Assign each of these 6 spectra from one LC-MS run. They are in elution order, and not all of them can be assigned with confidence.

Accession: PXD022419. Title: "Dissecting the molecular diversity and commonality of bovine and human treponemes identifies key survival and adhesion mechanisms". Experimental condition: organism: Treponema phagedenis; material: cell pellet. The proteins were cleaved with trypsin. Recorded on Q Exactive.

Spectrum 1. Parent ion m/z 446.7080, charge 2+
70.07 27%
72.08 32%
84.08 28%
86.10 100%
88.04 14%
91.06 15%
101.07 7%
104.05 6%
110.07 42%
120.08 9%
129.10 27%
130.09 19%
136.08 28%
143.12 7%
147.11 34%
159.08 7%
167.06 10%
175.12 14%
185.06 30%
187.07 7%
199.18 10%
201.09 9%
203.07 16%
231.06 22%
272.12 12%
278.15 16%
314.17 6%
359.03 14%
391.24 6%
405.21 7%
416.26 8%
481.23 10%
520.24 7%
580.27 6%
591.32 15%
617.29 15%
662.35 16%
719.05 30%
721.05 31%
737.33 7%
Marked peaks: 147.11 y1, 278.15 y2, 391.24 y3, 591.32 y5, 662.35 y6, 231.06 b2, 129.10 y1-H2O, 130.09 y1-NH3, 88.04 a1, 203.07 a2, 272.12 int(AAE), 314.17 int(AEI), 84.08 imm(K-NH3), 86.10 imm(L/I), 104.05 imm(M)
Match: DDAAEIMK
Confidence: 0.99
Other possibilities: none
Modifications: none | Calculated mass: 891.4008 Da | Mass error: +0.7 ppm | Bonds covered: 5 of 7

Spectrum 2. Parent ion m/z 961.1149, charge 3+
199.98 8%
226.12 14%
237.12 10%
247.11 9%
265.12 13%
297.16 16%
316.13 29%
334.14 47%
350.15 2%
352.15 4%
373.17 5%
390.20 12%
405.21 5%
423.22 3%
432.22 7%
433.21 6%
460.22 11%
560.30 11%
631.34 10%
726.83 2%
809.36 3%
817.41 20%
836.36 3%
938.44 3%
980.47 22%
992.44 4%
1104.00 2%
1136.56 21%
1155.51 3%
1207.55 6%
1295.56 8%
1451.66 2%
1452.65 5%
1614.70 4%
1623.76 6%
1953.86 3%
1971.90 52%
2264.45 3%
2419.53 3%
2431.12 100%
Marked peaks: 390.20 y3, 560.30 y5, 631.34 y6, 817.41 y8, 980.47 y9, 1136.56 y11, 1971.90 y18, 2431.12 y22, 265.12 b2, 352.15 b3, 373.17 y3-NH3, 1207.55 y22-NH3++, 247.11 b2-H2O, 334.14 b3-H2O, 433.21 b4-H2O, 237.12 a2, 226.12 int(PQ), 297.16 int(PQA), 350.15 int(PHD), 460.22 int(PQAY)
Match: YTSVPQAYPHDKENN(deam)GVYGEAGINEK
Confidence: 0.60
Other possibilities: YTSVPQAYPHDKEN(deam)NGVYGEAGINEK (prob. 0.05)

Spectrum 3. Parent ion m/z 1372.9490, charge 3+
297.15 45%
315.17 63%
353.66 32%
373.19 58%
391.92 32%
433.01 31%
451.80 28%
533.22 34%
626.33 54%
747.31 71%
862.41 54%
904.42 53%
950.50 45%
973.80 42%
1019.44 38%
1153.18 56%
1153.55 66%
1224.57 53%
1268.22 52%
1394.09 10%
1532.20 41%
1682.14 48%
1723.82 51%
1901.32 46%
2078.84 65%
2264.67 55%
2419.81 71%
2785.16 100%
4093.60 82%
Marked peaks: 626.33 y5, 904.42 y7, 1019.44 y8, 2078.84 y16, 1901.32 y32++, 315.17 b3, 297.15 b3-H2O, 373.19 int(PQF), 533.22 int(PQFC(cam)), 747.31 int(PQFC(cam)VD)
Match: NSIPQFC(cam)VDAVVHAPHGAHPAQC(cam)YNYYDYDANFFK picked at isotope +1
Confidence: 0.60
Other possibilities: none

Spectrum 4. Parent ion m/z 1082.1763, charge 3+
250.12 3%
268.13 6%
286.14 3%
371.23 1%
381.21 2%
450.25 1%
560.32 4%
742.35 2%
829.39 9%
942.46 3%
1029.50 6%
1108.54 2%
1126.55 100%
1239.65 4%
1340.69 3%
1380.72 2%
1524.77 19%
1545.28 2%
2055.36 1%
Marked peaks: 450.25 y3, 742.35 y5, 829.39 y6, 942.46 y7, 1029.50 y8, 1126.55 y9, 1239.65 y10, 1340.69 y11, 1524.77 y13, 1108.54 y9-H2O, 268.13 int(PST-H2O), 286.14 int(PST)
Match: ASVTQNSIYM(ox)YDSGGEPSTIPSLSYEQFR picked at isotope +1
Confidence: 0.85
Other possibilities: ASVTQN(deam)SIYM(ox)YDSGGEPSTIPSLSYEQFR (prob. 0.05)
Modifications: oxidation on M10 | Calculated mass: 3242.4714 Da | Bonds covered: 9 of 28

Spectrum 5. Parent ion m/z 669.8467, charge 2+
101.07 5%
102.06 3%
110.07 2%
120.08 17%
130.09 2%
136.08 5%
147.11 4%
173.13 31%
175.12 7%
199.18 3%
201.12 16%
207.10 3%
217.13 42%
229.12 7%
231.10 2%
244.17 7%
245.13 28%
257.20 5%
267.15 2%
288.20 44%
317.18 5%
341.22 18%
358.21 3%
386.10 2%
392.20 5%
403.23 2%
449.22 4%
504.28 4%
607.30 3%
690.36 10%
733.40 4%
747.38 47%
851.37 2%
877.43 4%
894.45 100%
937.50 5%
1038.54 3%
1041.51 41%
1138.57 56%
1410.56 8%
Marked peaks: 175.12 y1, 288.20 y2, 403.23 y3, 504.28 y4, 690.36 y5, 747.38 y6, 894.45 y7, 1041.51 y8, 1138.57 y9, 201.12 b2, 877.43 y7-NH3, 173.13 a2, 217.13 int(PF-CO), 229.12 int(DL), 245.13 int(PF), 392.20 int(PFF), 449.22 int(PFFG), 120.08 imm(F)
Match: TVPFFGWTDLR
Confidence: 0.99
Other possibilities: none
Modifications: none | Calculated mass: 1337.6768 Da | Mass error: +1.5 ppm | Bonds covered: 9 of 10

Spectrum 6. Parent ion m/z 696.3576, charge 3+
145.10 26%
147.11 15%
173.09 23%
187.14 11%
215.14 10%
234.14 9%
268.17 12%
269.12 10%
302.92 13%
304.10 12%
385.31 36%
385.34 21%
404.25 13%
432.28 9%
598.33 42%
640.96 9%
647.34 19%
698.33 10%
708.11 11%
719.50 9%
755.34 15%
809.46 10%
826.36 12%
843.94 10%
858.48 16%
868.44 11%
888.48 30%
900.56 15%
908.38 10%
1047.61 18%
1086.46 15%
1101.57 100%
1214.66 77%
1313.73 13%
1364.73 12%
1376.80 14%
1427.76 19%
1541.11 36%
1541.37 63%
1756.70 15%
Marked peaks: 147.11 y1, 234.14 y2, 404.25 y4, 598.33 y5, 858.48 y7, 1101.57 y9, 1214.66 y10, 1313.73 y11, 1427.76 y12, 843.94 y15++, 173.09 b2, 268.17 b3-H2O, 145.10 a2, 187.14 int(TL-CO), 215.14 int(TL), 304.10 int(DGM)
Match: ATLDGMANVLNEFLH(cam)GISK
Confidence: 0.75
Other possibilities: none